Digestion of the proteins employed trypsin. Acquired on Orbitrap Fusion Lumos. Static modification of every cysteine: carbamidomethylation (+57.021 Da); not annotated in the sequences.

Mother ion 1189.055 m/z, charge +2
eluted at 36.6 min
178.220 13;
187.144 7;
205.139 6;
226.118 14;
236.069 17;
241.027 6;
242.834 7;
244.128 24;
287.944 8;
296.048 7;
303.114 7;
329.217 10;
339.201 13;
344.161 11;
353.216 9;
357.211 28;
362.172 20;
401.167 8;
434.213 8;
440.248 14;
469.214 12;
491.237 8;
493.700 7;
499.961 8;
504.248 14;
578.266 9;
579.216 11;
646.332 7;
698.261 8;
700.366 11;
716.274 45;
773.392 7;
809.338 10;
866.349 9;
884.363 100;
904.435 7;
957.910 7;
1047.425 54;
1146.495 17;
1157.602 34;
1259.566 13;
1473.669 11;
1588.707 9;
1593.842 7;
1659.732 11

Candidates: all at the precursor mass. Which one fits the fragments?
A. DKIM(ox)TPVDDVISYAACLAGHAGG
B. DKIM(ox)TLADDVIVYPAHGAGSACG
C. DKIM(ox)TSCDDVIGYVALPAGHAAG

Answer: B
How many b and y ions does each candidate match? 4 for A, 14 for B and 3 for C.

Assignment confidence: 99%
Interpreted peaks: 884.363 [y10], 1047.425 [y11], 716.274 [y8], 357.211 [b3], 244.128 [b2], 362.172 [internal IM(ox)T], 236.069 [y2], 1146.495 [y12], 226.118 [b2-H2O], 440.248 [b4-CH4SO], 504.248 [b4], 1259.566 [y13], 339.201 [b3-H2O], 469.214 [internal YPAH], 1659.732 [y17], 579.216 [y7], 700.366 [b6-H2O], 344.161 [internal IM(ox)T-H2O], 1473.669 [y15], 329.217 [a3], 1588.707 [y16], 866.349 [y10-H2O], 401.167 [internal ADDV], 434.213 [internal PAHGA], 491.237 [internal PAHGAG], 698.261 [y8-H2O], 904.435 [b8]